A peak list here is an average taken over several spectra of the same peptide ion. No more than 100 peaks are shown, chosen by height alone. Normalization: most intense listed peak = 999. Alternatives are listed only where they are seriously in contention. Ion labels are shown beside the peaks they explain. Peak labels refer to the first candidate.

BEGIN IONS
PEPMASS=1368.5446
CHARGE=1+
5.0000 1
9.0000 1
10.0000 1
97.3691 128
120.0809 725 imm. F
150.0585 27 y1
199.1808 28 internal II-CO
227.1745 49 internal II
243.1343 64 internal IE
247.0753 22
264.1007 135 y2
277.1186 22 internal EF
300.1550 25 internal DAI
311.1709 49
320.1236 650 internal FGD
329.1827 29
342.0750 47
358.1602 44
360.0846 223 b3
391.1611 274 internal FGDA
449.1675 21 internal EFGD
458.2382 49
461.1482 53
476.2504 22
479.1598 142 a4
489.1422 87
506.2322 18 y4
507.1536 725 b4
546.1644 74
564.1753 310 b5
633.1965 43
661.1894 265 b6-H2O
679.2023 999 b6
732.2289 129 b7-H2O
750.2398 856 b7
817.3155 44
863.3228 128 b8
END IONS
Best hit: C(pyrocam)SEFGDAIIENM
Confidence in the match: confident, 99%
Calculated monoisotopic mass: 1367.5374 Da; Matched intensity: 89%; Bonds covered: 8 of 11; Source protein: Isocitrate dehydrogenase [NADP] (icd, P08200)

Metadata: Organism: Escherichia coli. Fragmentation method: HCD.